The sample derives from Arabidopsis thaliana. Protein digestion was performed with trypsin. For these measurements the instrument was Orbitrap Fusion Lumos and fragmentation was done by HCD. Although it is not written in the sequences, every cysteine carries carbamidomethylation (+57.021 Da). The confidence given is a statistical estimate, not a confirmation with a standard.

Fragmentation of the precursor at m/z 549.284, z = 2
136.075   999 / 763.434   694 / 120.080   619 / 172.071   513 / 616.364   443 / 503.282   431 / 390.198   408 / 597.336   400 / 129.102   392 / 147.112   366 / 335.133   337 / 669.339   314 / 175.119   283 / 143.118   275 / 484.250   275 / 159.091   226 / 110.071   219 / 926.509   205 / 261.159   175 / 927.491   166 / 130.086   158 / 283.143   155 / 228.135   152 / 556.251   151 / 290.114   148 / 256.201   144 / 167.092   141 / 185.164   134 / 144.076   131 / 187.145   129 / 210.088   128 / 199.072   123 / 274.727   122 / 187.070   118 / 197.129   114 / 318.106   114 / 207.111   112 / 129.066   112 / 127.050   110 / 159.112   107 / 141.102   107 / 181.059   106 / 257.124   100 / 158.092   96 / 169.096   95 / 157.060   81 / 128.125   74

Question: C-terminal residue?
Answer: That is lysine (K).

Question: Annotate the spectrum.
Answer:
147.112 y1 +K
390.198 y3 +NE
503.282 y4 +L
616.364 y5 +L
763.434 y6 +F
172.071 b2 +NG
335.133 b3 +Y
129.102 y1-H2O
130.086 y1-NH3
318.106 b3-NH3
144.076 a2
228.135 internal LN
261.159 internal FL
120.080 imm(F)
136.075 imm(Y)

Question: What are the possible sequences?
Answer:
* NGYFLLNEK [firm, 99%]

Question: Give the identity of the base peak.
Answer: m/z 136.075 is due to imm(Y), that is, the immonium ion of tyrosine.

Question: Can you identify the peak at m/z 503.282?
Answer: m/z 503.282 is labelled y4, which refers to the last 4 residues (LNEK), charge 1+.

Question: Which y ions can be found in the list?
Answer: y1, y3, y4, y5 and y6.